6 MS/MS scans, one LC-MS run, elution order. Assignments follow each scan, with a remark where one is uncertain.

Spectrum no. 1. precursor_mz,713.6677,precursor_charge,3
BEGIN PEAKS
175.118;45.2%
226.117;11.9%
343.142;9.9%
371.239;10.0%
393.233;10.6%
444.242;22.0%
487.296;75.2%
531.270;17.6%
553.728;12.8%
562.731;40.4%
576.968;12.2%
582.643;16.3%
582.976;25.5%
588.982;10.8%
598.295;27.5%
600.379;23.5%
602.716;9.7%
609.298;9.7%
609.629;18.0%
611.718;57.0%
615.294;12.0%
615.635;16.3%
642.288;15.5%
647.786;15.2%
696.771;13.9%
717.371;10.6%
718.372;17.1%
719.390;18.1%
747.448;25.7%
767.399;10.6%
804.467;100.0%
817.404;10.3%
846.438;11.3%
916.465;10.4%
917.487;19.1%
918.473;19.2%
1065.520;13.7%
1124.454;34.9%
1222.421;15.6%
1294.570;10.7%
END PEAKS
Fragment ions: 175.118 [y1], 487.296 [y4], 600.379 [y5], 747.448 [y6], 804.467 [y7], 393.233 [b3], 1222.421 [b10], 611.718 [b10²⁺], 696.771 [b12²⁺], 1124.454 [b10-H3PO4], 562.731 [b10-H3PO4²⁺], 602.716 [b10-H2O²⁺], 647.786 [b12-H3PO4²⁺]
Hits:
1) RVHS(ph)DSETDDIGFIPSKR	tentative, 50%
2) RVHSDS(ph)ETDDIGFIPSKR	speculative, 25%
3) RVHSDSET(ph)DDIGFIPSKR	speculative, 15%
Precursor neutral mass: 2137.981 Da
Further peaks fit a co-eluting peptide: LSC(cam)FAQSVSPAEK [z=2] - 444.242 [y4], 531.270 [y5], 717.371 [y7], 916.465 [y9]

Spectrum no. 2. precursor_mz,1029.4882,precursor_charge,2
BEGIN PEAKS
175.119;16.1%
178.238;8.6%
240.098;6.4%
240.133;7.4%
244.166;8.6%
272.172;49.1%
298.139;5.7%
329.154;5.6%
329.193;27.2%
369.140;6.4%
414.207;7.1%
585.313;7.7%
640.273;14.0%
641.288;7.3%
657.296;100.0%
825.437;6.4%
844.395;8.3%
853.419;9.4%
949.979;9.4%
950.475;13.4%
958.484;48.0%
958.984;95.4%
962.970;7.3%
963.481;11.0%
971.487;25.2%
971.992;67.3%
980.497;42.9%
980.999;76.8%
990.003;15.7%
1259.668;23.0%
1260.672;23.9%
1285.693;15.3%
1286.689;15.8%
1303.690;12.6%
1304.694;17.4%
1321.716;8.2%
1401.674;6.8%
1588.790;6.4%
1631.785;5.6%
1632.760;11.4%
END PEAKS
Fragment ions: 175.119 [y1], 329.193 [y3], 1401.674 [y13], 414.207 [b4], 657.296 [b6], 853.419 [b8], 950.475 [b9], 1303.690 [y13-H3PO4], 640.273 [b6-NH3], 1631.785 [b16-H3PO4], 980.497 [p-H3PO4²⁺], 298.139 [internal PAE], 980.999 [p-H3PO4²⁺+i], 1304.694 [y13-H3PO4+i]
Hits:
1) RAGEQDPVPTPAELTS(ph)PGR	tentative, 50%
2) RAGEQDPVPT(ph)PAELTSPGR	speculative, 30%
3) RAGEQDPVPTPAELT(ph)SPGR	speculative, 10%
Precursor neutral mass: 2056.962 Da

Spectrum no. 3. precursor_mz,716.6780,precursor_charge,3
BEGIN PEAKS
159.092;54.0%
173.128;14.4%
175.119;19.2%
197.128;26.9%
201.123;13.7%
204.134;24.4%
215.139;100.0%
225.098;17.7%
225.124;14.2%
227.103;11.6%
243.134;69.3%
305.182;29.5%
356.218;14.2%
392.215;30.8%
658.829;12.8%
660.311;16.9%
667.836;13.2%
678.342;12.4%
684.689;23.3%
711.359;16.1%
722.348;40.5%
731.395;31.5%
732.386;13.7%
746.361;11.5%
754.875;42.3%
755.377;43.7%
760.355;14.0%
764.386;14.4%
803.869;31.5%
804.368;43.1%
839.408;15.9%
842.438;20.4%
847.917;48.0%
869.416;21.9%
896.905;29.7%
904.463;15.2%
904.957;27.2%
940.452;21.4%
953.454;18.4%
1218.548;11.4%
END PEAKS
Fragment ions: 204.134 [y2], 305.182 [y3], 392.215 [y4], 731.395 [y7], 660.311 [y11²⁺], 760.355 [y13²⁺], 803.869 [y14²⁺], 896.905 [y15²⁺], 953.454 [y16²⁺], 243.134 [b2], 356.218 [b3], 711.359 [y13-H3PO4²⁺], 754.875 [y14-H3PO4²⁺], 847.917 [y15-H3PO4²⁺], 904.463 [y16-H3PO4²⁺], 225.124 [b2-H2O], 215.139 [a2], 173.128 [internal LS-CO], 201.123 [internal LS], 227.103 [internal PE], 159.092 [Imm-W], 755.377 [y14-H3PO4²⁺+i], 804.368 [y14²⁺+i], 904.957 [y16-H3PO4²⁺+i]
Hits:
1) ELLWSAEHRS(ph)QPELSTGK	firm, 99%
Precursor neutral mass: 2147.012 Da | Stretches of unproven order: E1-L2, A6-E7, H8-Q11, P12-L14, G17-K18

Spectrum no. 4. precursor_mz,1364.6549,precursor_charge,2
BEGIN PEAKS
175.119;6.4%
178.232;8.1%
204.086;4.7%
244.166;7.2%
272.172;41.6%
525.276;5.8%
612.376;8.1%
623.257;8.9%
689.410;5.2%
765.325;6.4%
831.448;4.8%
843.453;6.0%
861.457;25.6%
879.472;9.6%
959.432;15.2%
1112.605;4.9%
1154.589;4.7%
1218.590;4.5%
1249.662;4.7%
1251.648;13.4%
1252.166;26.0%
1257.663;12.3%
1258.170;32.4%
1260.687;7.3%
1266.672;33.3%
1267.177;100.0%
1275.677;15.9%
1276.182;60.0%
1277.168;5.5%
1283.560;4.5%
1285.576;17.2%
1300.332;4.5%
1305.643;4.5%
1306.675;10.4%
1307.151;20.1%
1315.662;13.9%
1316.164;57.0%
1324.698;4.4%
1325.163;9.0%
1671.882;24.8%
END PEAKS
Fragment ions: 175.119 [y1], 272.172 [y2], 623.257 [y5], 765.325 [y7], 959.432 [y9], 689.410 [b7], 1112.605 [b12], 1266.672 [b14], 525.276 [y5-H3PO4], 861.457 [y9-H3PO4], 1249.662 [b14-NH3], 1671.882 [b19-H3PO4], 1315.662 [p-H3PO4²⁺]
Hits:
1) RAPPGPLPPAASPGPPAAS(ph)PPAAPSS(ph)PR	good, 85%
2) none of these	speculative, 15%
Precursor neutral mass: 2727.295 Da | Stretches of unproven order: R1-L7, P8-S12, P13-G14, P15-S19, P24-S26

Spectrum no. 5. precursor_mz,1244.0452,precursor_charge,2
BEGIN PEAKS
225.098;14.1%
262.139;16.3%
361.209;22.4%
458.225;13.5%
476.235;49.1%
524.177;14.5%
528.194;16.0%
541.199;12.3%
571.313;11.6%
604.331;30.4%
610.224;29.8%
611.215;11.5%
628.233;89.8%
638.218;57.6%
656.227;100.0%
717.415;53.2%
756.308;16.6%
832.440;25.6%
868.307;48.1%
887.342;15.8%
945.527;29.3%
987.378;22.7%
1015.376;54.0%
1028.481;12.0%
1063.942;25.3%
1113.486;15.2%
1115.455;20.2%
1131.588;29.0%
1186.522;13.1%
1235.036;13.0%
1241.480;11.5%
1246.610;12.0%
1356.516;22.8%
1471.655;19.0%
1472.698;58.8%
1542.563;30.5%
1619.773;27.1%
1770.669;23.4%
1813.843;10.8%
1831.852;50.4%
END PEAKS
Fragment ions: 262.139 [y2], 361.209 [y3], 476.235 [y4], 604.331 [y5], 717.415 [y6], 832.440 [y7], 945.527 [y8], 1131.588 [y10], 1246.610 [y11], 1472.698 [y13], 1619.773 [y14], 1831.852 [y16], 1028.481 [y18²⁺], 1186.522 [y22²⁺], 656.227 [b7], 868.307 [b9], 1015.376 [b10], 1241.480 [b12], 1542.563 [b15], 1770.669 [b17], 1063.942 [b20²⁺], 1113.486 [b21²⁺], 458.225 [y4-H2O], 1813.843 [y16-H2O], 638.218 [b7-H2O], 628.233 [a7], 987.378 [a10], 1235.036 [p-H2O²⁺], 225.098 [internal SH], 528.194 [internal PEDAD]
Hits:
1) DGSGDSHPDFPEDADIDLKDVDK	firm, 99%
Precursor neutral mass: 2486.076 Da | Stretches of unproven order: G2-D5, S6-H7, P8-D9, P11-E12, A14-D15, D22-K23

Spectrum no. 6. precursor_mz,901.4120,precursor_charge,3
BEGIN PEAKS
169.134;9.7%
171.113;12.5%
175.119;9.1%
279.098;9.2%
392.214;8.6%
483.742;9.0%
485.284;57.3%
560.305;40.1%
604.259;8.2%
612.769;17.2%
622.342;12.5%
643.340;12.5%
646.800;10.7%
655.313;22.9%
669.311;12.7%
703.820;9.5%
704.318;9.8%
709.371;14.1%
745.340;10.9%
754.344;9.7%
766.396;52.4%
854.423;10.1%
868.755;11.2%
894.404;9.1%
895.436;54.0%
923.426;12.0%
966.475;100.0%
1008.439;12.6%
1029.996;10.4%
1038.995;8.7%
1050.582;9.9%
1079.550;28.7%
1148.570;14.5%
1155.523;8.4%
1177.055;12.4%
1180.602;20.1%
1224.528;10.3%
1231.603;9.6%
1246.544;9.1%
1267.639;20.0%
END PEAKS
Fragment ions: 175.119 [y1], 485.284 [y4], 622.342 [y5], 709.371 [y6], 766.396 [y7], 895.436 [y8], 966.475 [y9], 483.742 [y9²⁺], 1079.550 [y10], 1180.602 [y11], 1267.639 [y12], 1008.439 [b9], 1038.995 [y19-H3PO4²⁺], 1224.528 [b11-H3PO4], 612.769 [b11-H3PO4²⁺], 669.311 [b12-H3PO4²⁺], 171.113 [a2], 868.755 [p-H3PO4³⁺]
Hits:
1) TPSELHNDNFS(ph)LSTIAEGSHPNVR	firm, 98%
Precursor neutral mass: 2701.214 Da | Stretches of unproven order: T1-N9, F10-L12, P21-V23

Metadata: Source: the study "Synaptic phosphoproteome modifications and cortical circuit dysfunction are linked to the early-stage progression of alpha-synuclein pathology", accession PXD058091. The sample comes from Mus musculus. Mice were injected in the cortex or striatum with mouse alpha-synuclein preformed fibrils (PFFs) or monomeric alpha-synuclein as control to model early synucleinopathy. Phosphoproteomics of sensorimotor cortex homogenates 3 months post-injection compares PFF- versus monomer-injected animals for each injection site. Conditions of this sample: strain: C57; material: sensorimotor cortex homogenate; treatment: alpha-synuclein preformed fibrils; time: 3 months post-injection; extract: phosphopeptide enrichment (PolyMAC). Digestion enzyme: trypsin. Acquisition: HCD on Orbitrap Fusion Lumos.